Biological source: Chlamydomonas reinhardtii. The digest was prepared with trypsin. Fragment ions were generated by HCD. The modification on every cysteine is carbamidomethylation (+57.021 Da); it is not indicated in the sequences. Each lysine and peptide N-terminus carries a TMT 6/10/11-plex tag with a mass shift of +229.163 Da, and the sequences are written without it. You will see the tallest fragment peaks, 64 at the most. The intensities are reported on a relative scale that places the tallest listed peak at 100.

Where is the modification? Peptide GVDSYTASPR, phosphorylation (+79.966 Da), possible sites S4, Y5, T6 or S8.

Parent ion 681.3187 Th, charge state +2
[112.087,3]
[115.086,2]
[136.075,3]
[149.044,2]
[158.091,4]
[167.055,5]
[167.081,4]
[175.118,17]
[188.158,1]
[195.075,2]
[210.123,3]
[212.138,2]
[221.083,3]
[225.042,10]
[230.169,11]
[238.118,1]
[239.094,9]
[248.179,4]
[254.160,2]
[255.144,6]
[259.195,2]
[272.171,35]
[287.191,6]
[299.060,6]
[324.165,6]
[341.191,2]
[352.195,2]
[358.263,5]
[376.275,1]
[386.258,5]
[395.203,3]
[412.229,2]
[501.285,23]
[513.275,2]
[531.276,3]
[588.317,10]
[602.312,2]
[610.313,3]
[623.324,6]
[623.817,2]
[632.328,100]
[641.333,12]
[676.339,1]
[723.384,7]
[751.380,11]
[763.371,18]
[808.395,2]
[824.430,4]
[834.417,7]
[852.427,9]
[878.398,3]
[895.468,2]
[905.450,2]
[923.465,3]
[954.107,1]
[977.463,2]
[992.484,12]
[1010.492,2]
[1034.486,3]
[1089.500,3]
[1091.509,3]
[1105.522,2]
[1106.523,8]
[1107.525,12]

Result: site S8, GVDSYTAS[Phospho]PR. b_6 at 852.427 and b_7 at 923.465: consistent with S8, not with T6. Checked against b_5 at 751.380, b_6 at 852.427 and b_7 at 923.465: S8 fits, no fit for Y5. The assignment to S8 agrees with b_4 at 588.317, b_5 at 751.380 and b_6 at 852.427, while the assignment to S4 does not.

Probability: 0.99
Assignments: 175.118 y_1, 272.171 y_2, 287.191 b_1, 386.258 b_2, 501.285 b_3, 588.317 b_4, 751.380 b_5, 852.427 b_6, 923.465 b_7, 158.091 y_1-17, 254.160 y_2-18, 255.144 y_2-17, 341.191 y_3-98, 412.229 y_4-98, 513.275 y_5-98, 676.339 y_6-98, 763.371 y_7-98, 878.398 y_8-98, 977.463 y_9-98, 834.417 b_6-18, 905.450 b_7-18, 992.484 b_8-98, 259.195 a_1, 358.263 a_2, 723.384 a_5, 824.430 a_6, 895.468 a_7, 632.328 parent-98(2+), 112.087 imm R-17, 136.075 imm Y, 230.169 intact tag